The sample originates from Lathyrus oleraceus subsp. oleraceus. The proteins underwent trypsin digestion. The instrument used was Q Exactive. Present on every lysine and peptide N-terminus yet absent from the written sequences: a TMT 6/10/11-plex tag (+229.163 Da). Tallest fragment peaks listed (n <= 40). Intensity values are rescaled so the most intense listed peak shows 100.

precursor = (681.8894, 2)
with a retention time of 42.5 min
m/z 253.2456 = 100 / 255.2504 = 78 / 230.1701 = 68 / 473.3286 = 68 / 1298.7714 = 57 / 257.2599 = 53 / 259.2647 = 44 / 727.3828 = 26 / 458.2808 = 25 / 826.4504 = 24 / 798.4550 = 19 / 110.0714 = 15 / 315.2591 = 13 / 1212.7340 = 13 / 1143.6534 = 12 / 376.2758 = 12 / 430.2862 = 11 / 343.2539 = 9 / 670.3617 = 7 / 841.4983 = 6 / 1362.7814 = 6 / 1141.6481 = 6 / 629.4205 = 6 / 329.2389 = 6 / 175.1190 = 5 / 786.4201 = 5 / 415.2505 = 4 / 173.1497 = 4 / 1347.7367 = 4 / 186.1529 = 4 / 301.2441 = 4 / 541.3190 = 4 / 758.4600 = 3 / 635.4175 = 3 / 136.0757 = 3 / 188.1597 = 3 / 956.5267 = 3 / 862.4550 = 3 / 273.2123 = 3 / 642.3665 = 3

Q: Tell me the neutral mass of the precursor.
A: Multiplying (m/z − 1.00728) by 2 gives a neutral mass of 1361.764 Da.

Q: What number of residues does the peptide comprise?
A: 8 residues long.

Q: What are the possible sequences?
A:
1. LDM[Oxidation]EGVPK [0.99]

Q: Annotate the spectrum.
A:
  230.1701 tag ion
  315.2591 a1
  343.2539 b1
  376.2758 y1
  430.2862 a2
  458.2808 b2
  473.3286 y2
  541.3190 b3-CH4SO
  629.4205 y4
  670.3617 b4-CH4SO
  727.3828 b5-CH4SO
  758.4600 y5
  826.4504 b6-CH4SO
  841.4983 y6-CH4SO
  956.5267 y7-CH4SO